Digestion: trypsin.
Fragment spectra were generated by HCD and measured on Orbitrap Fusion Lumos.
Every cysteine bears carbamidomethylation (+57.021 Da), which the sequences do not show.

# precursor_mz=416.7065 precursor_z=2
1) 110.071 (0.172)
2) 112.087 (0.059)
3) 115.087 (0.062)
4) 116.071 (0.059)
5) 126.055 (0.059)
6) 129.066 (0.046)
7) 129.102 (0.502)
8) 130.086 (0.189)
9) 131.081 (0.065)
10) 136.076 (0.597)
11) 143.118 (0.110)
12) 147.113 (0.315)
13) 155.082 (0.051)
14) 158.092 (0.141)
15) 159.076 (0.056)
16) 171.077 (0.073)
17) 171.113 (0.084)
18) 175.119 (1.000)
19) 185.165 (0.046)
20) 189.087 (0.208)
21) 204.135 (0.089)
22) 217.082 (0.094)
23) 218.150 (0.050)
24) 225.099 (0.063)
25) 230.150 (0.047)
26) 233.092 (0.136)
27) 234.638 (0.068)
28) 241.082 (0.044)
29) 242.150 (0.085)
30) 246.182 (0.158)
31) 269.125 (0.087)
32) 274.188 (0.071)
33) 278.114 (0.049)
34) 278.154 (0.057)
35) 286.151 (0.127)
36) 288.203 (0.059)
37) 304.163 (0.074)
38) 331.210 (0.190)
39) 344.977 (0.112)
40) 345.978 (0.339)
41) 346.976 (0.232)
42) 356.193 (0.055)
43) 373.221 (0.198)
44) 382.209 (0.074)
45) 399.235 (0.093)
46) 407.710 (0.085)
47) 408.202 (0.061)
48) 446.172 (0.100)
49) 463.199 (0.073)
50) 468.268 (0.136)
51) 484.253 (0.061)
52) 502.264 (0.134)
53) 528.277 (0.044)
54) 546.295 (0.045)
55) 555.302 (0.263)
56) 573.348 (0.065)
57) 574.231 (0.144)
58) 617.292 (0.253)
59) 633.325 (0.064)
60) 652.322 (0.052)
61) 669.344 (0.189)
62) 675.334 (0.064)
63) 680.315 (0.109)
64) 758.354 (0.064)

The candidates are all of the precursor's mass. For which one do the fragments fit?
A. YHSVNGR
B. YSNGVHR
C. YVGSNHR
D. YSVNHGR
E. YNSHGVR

The answer is E.

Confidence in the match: near certain, 99%
Explained peaks: imm(H) (110.071), imm(R-NH3) (112.087), imm(Y) (136.076), y1-NH3 (158.092), y1 (175.119), y4^2 (234.638), y2 (274.188), b2 (278.114), y5^2 (278.154), y3 (331.210), y4 (468.268), y5 (555.302), y6-NH3 (652.322), y6 (669.344)